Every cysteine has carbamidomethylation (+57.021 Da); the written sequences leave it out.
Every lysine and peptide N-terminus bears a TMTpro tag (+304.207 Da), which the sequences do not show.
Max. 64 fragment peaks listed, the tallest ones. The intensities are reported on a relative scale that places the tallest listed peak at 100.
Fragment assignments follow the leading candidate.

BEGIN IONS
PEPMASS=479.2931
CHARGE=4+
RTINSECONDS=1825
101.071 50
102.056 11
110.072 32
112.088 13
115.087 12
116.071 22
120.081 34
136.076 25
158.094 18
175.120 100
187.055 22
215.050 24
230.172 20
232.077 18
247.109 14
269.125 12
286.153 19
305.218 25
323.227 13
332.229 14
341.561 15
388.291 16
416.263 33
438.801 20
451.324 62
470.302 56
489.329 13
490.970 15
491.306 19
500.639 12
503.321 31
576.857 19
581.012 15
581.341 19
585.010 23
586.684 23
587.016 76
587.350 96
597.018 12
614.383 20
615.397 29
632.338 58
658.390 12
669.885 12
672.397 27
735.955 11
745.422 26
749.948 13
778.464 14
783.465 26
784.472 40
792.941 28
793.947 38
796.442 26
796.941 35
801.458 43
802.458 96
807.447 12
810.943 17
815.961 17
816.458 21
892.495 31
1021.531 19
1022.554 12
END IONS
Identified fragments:
175.120	y1 +R
416.263	y3 +LQ
632.338	y5 +SE
745.422	y6 +L
892.495	y7 +F
1021.531	y8 +E
341.561	b3+++ +RKE
749.948	b7++
158.094	y1-NH3
286.153	y2-NH3
438.801	b2-NH3++
503.321	b3-NH3++
576.857	b4-NH3++
101.071	immonium Q
102.056	immonium E
112.088	immonium R-NH3
120.081	immonium F
305.218	tag ion
Peptide: RKEFLSELQR
Confidence in the match: 99%
Monoisotopic mass: 1913.1344 Da | Precursor error: +4.7 ppm | Share of listed intensity explained: 31% | Taxon: Mus musculus | Order not fixed by the main ion series: R1-K2, S6-E7, L8-Q9

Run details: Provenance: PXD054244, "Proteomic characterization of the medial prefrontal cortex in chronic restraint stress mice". Origin (species): Mus musculus. Experimental condition: material: medial prefrontal cortex. For digestion, trypsin was used. The mass spectrometer was Orbitrap Fusion Lumos.